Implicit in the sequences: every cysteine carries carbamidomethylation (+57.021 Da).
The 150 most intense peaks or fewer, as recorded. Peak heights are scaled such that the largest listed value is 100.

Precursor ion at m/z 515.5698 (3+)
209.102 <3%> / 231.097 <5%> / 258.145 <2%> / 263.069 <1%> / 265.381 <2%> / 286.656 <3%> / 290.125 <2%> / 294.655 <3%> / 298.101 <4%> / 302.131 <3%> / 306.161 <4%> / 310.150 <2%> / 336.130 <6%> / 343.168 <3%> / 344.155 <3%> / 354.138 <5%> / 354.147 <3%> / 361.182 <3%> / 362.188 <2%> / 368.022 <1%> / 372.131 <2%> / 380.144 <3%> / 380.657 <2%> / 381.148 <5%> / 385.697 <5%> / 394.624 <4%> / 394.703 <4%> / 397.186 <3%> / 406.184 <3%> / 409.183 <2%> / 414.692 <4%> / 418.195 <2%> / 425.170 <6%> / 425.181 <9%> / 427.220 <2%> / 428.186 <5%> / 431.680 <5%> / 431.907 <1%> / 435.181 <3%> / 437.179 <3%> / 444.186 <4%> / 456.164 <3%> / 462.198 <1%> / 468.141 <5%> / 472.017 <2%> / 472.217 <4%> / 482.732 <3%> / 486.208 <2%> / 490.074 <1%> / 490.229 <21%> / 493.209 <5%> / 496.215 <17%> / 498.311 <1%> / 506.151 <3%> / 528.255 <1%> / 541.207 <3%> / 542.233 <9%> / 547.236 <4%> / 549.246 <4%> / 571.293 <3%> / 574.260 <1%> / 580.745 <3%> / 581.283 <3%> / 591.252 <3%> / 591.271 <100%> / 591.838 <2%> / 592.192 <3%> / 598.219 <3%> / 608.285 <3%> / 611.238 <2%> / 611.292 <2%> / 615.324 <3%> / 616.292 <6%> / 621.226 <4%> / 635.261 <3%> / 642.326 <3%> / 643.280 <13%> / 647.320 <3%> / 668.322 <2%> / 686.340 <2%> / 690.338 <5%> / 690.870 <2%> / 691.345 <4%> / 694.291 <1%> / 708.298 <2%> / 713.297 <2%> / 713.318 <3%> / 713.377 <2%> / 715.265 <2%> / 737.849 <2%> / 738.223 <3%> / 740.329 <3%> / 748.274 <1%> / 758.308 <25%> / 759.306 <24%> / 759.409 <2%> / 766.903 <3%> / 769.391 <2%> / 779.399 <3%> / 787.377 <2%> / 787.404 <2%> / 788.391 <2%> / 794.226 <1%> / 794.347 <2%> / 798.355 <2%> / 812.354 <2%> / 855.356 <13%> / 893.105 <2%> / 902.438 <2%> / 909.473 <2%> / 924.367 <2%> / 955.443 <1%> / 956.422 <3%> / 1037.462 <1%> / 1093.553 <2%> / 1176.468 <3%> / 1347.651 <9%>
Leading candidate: DTHAAFDPVTEADR, confident
Modifications: none
Precursor mass error: -1.8 ppm
Share of listed intensity explained: 53%
Backbone bonds with an ion: 9 of 13
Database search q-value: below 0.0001
Protein match: Histidinol-phosphatase (CCNA_02335, A0A0H3CA67)
Protein positions: 48-61
Species: Caulobacter vibrioides
Order taken from the database: D1-H3, A12-R14
Peak labels: y5 591.271; b7 758.308; b7 13C 759.306; y4 490.229; b5 496.215; b8 855.356; b6 643.280; b4 425.181; b3-H2O 336.130; y6 690.338; b8 2+ 428.186; internal-TE 231.097; b3 354.138; y6 13C 691.345; y4-H2O 472.217; internal-TEA 302.131; y3 361.182; internal-HA 209.102; y3-NH3 344.155; y3-H2O 343.168; internal-THA 310.150; internal-PVTE 427.220; y7-H2O 769.391; y8 902.438; y7 787.404; b10-H2O 1037.462

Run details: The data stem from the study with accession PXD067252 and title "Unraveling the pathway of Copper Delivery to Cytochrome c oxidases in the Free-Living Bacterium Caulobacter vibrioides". Sample source (organism): Caulobacter vibrioides NA1000. Experimental condition: strain: NA1000; material: whole cells. The protein sample was treated with trypsin for digestion. Instrument: timsTOF Pro.